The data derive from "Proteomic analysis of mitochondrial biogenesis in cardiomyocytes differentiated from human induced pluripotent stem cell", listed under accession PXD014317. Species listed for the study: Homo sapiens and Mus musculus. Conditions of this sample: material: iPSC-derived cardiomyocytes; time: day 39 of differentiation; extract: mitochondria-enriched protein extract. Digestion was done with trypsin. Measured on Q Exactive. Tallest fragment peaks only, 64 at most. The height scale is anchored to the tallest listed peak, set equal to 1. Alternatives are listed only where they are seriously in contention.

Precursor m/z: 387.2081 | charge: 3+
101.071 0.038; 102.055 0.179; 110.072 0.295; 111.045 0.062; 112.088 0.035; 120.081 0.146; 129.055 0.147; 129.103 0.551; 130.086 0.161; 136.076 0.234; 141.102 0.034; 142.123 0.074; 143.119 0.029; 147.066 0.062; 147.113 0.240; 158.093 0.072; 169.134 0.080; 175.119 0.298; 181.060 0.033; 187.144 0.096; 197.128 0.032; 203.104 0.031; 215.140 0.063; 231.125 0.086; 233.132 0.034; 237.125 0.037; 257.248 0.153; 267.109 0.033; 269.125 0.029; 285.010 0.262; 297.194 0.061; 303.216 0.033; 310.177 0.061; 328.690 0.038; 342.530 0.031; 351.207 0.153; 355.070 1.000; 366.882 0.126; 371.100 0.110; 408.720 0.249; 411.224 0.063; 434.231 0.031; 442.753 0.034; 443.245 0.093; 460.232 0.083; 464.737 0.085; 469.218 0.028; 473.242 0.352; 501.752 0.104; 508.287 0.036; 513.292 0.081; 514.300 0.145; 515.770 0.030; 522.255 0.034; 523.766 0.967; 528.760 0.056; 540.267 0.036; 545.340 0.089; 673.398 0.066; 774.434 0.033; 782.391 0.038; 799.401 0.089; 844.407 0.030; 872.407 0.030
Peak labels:
* 175.12 = y1
* 351.21 = y5++
* 408.72 = y6++
* 473.24 = y7++
* 523.77 = y8++
* 215.14 = b2
* 872.41 = b7
* 158.09 = y1-NH3
* 799.40 = y6-NH3
* 197.13 = b2-H2O
* 187.14 = a2
* 101.07 = immonium Q
* 102.06 = immonium E
* 112.09 = immonium R-NH3
Best candidate: LTEDREQIR, 0.99
Elemental formula: C47H82N16O18; Calculated mass: 1158.5993 Da; Share of listed intensity explained: 33%; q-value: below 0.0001